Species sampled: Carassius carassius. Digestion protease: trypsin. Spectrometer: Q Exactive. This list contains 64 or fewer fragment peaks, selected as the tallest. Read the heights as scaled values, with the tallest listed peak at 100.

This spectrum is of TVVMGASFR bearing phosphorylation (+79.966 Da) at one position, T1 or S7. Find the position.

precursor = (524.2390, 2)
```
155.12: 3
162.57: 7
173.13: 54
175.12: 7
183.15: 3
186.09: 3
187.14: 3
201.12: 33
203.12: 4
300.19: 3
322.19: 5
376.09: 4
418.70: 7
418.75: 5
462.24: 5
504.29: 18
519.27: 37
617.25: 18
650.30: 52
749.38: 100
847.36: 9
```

Modification site S7, peptide TVVMGAS[Phospho]FR. The ions b2 at 201.12, y5 at 617.25 and y7 at 847.36 fit S7 and not T1.

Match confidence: high
Assignments: y1 (175.12), y2 (322.19), y5 (617.25), y7 (847.36), b2 (201.12), b3 (300.19), y4-H3PO4 (462.24), y5-H3PO4 (519.27), y6-H3PO4 (650.30), y7-H3PO4 (749.38), a2 (173.13)